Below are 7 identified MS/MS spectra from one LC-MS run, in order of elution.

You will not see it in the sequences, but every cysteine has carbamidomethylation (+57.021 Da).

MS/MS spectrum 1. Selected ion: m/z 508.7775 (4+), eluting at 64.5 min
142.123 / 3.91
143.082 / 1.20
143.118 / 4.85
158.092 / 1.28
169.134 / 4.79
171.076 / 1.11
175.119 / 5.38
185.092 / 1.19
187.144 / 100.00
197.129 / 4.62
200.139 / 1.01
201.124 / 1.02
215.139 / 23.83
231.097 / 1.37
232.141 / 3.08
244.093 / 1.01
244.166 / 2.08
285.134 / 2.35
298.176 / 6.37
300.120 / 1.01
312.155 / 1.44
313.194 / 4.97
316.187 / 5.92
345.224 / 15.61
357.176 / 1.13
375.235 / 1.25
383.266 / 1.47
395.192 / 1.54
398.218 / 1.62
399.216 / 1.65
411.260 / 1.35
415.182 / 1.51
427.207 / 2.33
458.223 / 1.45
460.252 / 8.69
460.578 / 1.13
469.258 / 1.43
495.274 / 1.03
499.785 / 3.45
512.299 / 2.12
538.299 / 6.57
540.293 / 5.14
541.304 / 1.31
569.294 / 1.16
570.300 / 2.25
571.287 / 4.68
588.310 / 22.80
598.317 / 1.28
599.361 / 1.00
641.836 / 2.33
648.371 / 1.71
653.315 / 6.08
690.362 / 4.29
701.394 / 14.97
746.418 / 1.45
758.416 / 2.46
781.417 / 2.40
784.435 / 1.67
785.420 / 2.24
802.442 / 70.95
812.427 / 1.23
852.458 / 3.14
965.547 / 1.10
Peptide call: AAFHLIPSTEIAKDYSLR
Est. probability: 0.90
Order not shown by the fragments: F3-H4, T9-E10, K13-D14, S16-L17
Fragment annotation: 143.082 (b2), 158.092 (y1-NH3), 175.119 (y1), 375.235 (y3), 399.216 (y10^3), 427.207 (b4), 460.578 (y12^3), 512.299 (a5), 538.299 (y4), 540.293 (b5), 598.317 (y10^2), 641.836 (y11^2), 690.362 (y12^2), 781.417 (y6), 852.458 (y7), 965.547 (y8)

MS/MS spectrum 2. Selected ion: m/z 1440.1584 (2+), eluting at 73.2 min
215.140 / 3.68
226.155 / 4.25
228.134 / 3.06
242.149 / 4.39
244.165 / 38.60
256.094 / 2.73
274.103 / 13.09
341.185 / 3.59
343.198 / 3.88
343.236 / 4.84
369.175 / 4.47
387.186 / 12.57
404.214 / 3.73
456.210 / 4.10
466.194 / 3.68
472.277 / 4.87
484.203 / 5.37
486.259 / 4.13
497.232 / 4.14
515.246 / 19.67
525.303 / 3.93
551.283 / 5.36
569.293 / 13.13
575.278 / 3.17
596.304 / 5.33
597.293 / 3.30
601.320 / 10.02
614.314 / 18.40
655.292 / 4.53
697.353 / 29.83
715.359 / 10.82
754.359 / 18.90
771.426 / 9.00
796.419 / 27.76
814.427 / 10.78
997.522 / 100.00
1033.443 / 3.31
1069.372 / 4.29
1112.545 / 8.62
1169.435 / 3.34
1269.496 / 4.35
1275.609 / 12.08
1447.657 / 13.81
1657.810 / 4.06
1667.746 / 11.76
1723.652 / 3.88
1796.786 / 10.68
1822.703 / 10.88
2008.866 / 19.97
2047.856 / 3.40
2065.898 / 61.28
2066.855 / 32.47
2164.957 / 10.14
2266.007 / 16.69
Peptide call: GDTLQVTVGPDEGYGDYDPEGIEEVPK
Est. probability: 0.99
Order not shown by the fragments: G1-T3, P10-D11, G13-Y14, G15-D16, P19-E20, G21-I22, P26-K27
Fragment annotation: 215.140 (int. TL), 226.155 (y2-H2O), 228.134 (int. QV), 242.149 (int. LQ), 244.165 (y2), 256.094 (b3-H2O), 274.103 (b3), 343.198 (int. TLQ), 343.236 (y3), 369.175 (b4-H2O), 387.186 (b4), 472.277 (y4), 497.232 (b5-H2O), 515.246 (b5), 596.304 (b6-H2O), 597.293 (b6-NH3), 601.320 (y5), 614.314 (b6), 655.292 (int. PEGIEE), 697.353 (b7-H2O), 715.359 (b7), 771.426 (y7), 796.419 (b8-H2O), 814.427 (b8), 997.522 (y9), 1033.443 (y19^2), 1112.545 (y10), 1275.609 (y11), 1447.657 (y13), 1667.746 (y15), 1796.786 (y16), 2008.866 (y18), 2065.898 (y19), 2164.957 (y20), 2266.007 (y21)

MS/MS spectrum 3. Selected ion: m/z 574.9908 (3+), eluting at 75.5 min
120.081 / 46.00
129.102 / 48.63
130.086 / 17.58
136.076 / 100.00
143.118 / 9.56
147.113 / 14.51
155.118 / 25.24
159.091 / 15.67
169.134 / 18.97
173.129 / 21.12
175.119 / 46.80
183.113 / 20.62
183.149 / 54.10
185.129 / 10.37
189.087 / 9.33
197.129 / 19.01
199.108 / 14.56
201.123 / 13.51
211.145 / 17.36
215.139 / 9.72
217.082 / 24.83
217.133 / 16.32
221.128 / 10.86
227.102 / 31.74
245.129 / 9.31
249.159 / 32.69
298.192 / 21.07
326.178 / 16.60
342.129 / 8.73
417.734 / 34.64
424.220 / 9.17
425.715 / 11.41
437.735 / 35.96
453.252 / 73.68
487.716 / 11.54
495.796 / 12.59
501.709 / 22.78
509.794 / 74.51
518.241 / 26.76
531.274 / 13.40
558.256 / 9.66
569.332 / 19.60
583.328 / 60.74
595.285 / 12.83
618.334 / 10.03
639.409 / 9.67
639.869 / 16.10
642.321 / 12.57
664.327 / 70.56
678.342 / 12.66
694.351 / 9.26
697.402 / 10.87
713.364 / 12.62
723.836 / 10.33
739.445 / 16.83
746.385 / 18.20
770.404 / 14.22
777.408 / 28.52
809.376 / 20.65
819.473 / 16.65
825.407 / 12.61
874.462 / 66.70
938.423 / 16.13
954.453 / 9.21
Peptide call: TRPIASAHALFLLSEP
Est. probability: 0.90
Order not shown by the fragments: T1-A7, L13-P16
Fragment annotation: 120.081 (Imm-F), 227.102 (y2-H2O), 417.734 (b8^2), 453.252 (b9^2), 509.794 (b10^2), 583.328 (b11^2), 639.869 (b12^2), 697.402 (b7)

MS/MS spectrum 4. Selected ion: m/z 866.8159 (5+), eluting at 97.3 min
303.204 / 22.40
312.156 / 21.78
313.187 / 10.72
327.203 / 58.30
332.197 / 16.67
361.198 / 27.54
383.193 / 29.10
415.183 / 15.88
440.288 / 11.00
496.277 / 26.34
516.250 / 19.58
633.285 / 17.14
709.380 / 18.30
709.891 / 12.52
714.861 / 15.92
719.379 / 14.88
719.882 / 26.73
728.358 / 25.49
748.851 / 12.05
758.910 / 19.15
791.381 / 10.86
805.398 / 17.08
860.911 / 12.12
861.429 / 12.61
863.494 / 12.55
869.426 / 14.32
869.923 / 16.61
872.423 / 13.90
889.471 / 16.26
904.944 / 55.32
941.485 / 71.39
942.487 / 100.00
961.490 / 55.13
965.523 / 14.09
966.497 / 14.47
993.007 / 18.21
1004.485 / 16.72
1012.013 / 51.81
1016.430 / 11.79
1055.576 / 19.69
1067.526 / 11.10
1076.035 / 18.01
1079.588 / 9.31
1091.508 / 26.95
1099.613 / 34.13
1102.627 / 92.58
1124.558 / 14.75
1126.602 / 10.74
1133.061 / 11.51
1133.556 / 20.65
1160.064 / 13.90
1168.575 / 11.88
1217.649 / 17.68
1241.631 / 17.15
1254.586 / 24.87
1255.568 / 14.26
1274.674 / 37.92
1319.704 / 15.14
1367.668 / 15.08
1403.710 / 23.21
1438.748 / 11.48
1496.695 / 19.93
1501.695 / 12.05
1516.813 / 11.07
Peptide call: LVNLGCGTGHPSYVMSSSFANQTIAQIELYSHSANYEVGK
Est. probability: 0.90
Order not shown by the fragments: L1-N3, G5-G9, H10-V14, M15-F19, H32-E37, V38-K40
Fragment annotation: 303.204 (y3), 313.187 (int. IAQ), 327.203 (b3), 440.288 (b4), 728.358 (b14^2), 748.851 (y13^2), 805.398 (y14^2), 860.911 (y15-NH3^2), 869.426 (y15^2), 869.923 (y15^2 iso1), 872.423 (b9), 904.944 (y16^2), 961.490 (y17^2), 1004.485 (y9), 1012.013 (y18^2), 1067.526 (y19-NH3^2), 1076.035 (y19^2), 1091.508 (y10), 1124.558 (y20-NH3^2), 1133.061 (y20^2), 1133.556 (y20^2 iso1), 1160.064 (y21-NH3^2), 1168.575 (y21^2), 1254.586 (y11), 1367.668 (y12), 1496.695 (y13)

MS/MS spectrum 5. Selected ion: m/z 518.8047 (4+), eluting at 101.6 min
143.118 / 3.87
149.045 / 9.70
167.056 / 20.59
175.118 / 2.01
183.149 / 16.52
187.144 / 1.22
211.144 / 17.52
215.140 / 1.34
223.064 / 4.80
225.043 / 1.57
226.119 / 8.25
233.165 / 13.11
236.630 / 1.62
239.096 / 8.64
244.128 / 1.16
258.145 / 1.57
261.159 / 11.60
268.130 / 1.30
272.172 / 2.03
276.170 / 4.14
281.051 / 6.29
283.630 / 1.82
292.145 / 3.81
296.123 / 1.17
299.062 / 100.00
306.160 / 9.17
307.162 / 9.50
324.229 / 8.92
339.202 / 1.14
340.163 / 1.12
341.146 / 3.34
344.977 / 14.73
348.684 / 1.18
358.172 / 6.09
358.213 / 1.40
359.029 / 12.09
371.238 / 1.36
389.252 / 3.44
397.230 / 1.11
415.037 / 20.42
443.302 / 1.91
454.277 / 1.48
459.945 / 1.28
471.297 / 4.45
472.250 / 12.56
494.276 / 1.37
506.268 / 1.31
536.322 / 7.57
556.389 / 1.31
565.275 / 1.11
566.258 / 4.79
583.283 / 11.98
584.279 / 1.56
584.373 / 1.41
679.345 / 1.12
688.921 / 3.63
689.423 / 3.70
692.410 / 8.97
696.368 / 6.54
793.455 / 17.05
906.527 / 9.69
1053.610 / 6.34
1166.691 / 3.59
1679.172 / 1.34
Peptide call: KDNPQLPLLFITGVFKGGK
Est. probability: 0.99
Order not shown by the fragments: K1-D2, P4-Q5, P7-L8, G13-V14, G17-K19
Fragment annotation: 226.119 (b2-H2O), 244.128 (b2), 258.145 (int. TGV), 261.159 (y3), 283.630 (b5-NH3^2), 292.145 (b5^2), 324.229 (int. LPL), 339.202 (int. PQL), 340.163 (b3-H2O), 341.146 (b3-NH3), 348.684 (b6^2), 358.172 (b3), 371.238 (y4-H2O), 389.252 (y4), 397.230 (y8^2), 471.297 (int. PLLF), 536.322 (y5), 565.275 (b5-H2O), 566.258 (b5-NH3), 583.283 (b5), 679.345 (b6-NH3), 688.921 (y13^2), 689.423 (y13^2 iso1), 692.410 (y7), 696.368 (b6), 793.455 (y8), 906.527 (y9), 1053.610 (y10), 1166.691 (y11)

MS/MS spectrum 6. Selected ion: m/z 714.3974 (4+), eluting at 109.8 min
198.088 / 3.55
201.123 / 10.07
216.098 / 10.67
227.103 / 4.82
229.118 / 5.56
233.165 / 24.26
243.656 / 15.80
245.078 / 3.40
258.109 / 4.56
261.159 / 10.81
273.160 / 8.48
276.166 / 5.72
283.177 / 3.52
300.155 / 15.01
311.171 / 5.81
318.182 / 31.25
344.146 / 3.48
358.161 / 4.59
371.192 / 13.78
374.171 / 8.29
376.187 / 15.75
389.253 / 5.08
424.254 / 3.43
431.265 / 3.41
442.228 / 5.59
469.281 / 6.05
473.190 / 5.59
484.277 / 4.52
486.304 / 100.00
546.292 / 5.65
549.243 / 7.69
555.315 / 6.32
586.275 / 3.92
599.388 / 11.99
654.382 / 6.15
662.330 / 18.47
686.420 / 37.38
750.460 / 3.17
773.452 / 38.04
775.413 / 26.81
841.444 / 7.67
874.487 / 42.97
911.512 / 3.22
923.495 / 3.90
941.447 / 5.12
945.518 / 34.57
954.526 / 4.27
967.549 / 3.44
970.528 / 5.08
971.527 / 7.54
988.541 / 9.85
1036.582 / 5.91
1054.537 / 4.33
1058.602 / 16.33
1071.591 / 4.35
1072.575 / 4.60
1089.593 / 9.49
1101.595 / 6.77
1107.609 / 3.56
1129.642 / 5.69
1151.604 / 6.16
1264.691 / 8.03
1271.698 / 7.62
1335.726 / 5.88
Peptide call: GIFLDLDEIVRPGGVLATNTSSIPITR
Est. probability: 0.99
Order not shown by the fragments: G1-F3, L6-R11, P12-A17, N19-T20, T26-R27
Fragment annotation: 198.088 (int. TN-H2O), 201.123 (int. SI), 216.098 (int. TN), 229.118 (int. LD), 233.165 (int. IF-CO), 243.656 (y4^2), 245.078 (int. DE), 261.159 (int. IF), 276.166 (y2), 311.171 (int. PGGV), 318.182 (b3), 344.146 (int. DLD), 358.161 (int. LDE), 376.187 (int. FLD), 389.253 (y3), 424.254 (int. PGGVL), 431.265 (b4), 469.281 (y4-NH3), 473.190 (int. DLDE), 486.304 (y4), 546.292 (b5), 599.388 (y5), 686.420 (y6), 773.452 (y7), 911.512 (y18-NH3^2), 970.528 (y9-H2O), 988.541 (y9), 1089.593 (y10), 1271.698 (b11)
Probable second peptide in the scan: GELALAVIIENMR/2 at m/z 714.90, with 300.155 (b3), 371.192 (b4), 484.277 (b5), 549.243 (y4), 555.315 (b6), 654.382 (b7), 662.330 (y5), 775.413 (y6), 874.487 (y7), 945.518 (y8), 1058.602 (y9), 1129.642 (y10)

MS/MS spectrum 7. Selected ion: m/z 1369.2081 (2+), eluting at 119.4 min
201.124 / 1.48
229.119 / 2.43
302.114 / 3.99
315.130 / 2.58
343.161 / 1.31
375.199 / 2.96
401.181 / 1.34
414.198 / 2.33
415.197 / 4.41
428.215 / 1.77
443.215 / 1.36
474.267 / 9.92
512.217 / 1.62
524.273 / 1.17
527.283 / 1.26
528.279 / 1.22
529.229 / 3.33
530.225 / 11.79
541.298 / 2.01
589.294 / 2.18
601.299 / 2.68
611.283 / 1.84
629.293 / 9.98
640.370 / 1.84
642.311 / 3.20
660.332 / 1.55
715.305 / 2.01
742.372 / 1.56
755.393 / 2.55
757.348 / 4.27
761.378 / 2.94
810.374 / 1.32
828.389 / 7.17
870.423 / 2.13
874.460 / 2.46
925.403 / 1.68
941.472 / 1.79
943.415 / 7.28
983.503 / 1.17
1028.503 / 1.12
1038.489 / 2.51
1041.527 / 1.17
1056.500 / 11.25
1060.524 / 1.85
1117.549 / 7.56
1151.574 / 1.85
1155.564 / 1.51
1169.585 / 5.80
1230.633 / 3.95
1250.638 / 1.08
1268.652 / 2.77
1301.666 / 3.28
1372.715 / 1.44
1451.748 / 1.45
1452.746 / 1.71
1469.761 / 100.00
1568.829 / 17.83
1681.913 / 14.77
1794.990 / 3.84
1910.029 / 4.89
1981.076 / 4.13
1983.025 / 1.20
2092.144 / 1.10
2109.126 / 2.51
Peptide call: DLWDVQADILVPAALGGEITADVAER
Est. probability: 0.99
Order not shown by the fragments: D1-L2, G17-E18, A24-R26
Fragment annotation: 201.124 (a2), 229.119 (b2), 302.114 (int. WD), 315.130 (int. QAD), 343.161 (int. DVQ), 375.199 (y3), 401.181 (int. WDV), 414.198 (int. DVQA), 415.197 (b3), 428.215 (int. QADI), 474.267 (y4), 512.217 (b4-H2O), 530.225 (b4), 589.294 (y5), 601.299 (a5), 611.283 (b5-H2O), 629.293 (b5), 660.332 (y6), 757.348 (b6), 761.378 (y7), 810.374 (b7-H2O), 828.389 (b7), 874.460 (y8), 925.403 (b8-H2O), 943.415 (b8), 1028.503 (a9), 1038.489 (b9-H2O), 1056.500 (b9), 1060.524 (y10), 1117.549 (y11), 1151.574 (b10-H2O), 1169.585 (b10), 1230.633 (y12), 1250.638 (b11-H2O), 1268.652 (b11), 1301.666 (y13), 1372.715 (y14), 1451.748 (y15-H2O), 1452.746 (y15-NH3), 1469.761 (y15), 1568.829 (y16), 1681.913 (y17), 1794.990 (y18), 1910.029 (y19), 1981.076 (y20), 2109.126 (y21)

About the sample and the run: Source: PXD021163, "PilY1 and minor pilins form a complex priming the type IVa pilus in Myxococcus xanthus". Derived from Myxococcus xanthus DK 1622. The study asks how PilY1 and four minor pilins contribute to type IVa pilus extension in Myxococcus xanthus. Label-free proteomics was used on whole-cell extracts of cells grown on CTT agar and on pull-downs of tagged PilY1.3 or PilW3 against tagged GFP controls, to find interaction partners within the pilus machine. The sample: strain: DK1622 derivative. The peptides result from digestion with trypsin. Instrument of acquisition: Q Exactive.